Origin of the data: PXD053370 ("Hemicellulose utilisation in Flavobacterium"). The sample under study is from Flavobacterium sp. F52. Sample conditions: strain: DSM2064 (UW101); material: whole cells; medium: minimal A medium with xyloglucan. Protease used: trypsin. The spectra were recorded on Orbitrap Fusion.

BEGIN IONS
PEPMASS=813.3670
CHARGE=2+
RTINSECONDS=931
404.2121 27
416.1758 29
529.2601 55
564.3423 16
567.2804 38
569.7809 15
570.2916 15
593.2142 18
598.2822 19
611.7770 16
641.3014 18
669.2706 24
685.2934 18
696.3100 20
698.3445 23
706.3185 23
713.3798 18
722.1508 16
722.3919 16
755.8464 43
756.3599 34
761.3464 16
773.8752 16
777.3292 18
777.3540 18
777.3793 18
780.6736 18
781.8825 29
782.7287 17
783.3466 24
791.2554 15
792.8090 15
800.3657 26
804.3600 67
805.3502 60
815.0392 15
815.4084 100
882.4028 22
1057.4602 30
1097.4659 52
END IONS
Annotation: y4+ at 404.2121, y5+ at 567.2804, y6+ at 696.3100, y10+ at 1097.4659, y14++ at 755.8464, b4+ at 416.1758, b5+ at 529.2601, b12++ at 669.2706, b6-H2O+ at 598.2822, precursor-H2O++ at 804.3600
Sequence: DKGDLSENAEYDAAK
Certainty: 99%
Modified residues: none
Mass error: -1.4 ppm
Intensity explained: 35%
Bonds covered: 7 of 14
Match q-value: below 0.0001
Precursor neutral mass: 1624.719 Da
Stretches of unproven order: K2-D4, S6-A9, A13-K15